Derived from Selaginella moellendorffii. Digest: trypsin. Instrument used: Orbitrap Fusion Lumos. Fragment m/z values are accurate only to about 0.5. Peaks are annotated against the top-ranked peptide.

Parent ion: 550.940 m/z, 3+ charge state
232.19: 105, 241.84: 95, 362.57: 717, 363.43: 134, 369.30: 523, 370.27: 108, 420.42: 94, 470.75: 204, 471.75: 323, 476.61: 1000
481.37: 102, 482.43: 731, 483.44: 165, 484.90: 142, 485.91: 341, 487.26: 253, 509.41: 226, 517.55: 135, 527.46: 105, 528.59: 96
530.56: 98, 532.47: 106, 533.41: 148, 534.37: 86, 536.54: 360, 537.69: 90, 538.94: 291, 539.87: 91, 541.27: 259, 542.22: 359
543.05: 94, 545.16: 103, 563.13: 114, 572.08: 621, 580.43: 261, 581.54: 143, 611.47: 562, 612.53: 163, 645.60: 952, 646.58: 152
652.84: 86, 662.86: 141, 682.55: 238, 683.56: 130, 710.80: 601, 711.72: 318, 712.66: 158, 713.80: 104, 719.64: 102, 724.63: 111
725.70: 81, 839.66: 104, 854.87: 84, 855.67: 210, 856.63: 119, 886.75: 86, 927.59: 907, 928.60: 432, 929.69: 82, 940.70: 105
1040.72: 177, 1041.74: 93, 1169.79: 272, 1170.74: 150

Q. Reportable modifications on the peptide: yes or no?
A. Yes (cyclisation to pyroglutamate on the N-terminus).

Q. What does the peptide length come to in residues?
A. Number of residues: 14.

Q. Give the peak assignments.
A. {"y2": 232.19, "y3": 369.30, "y4": 482.43, "y4^2": 241.84, "y5": 611.47, "y6": 724.63, "y7": 839.66, "y7^2": 420.42, "y8": 940.70, "y9^2": 536.54, "y10^2": 572.08, "y11^2": 645.60, "y12^3": 476.61, "b4": 509.41, "b5": 580.43, "b8": 927.59, "b9": 1040.72, "b10": 1169.79, "b12^2": 710.80, "a4": 481.37, "p-H2O^3": 545.16, "y3 13C": 370.27, "y4 13C": 483.44, "y5 13C": 612.53, "b8 13C": 928.60, "b9 13C": 1041.74, "b10 13C": 1170.74}

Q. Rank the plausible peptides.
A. [-17.0265]-QLHFAMTDLELHGR [99%]

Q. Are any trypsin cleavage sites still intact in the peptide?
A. No.

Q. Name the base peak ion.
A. The ion observed at m/z 476.61 is y12^3. It represents the last 12 residues (HFAMTDLELHGR), charge 3+.

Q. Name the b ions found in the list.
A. b4, b5, b8, b9, b10 and b12.

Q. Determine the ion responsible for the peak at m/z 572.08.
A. At m/z 572.08: y10^2, corresponding to the last 10 residues (AMTDLELHGR), charge 2+.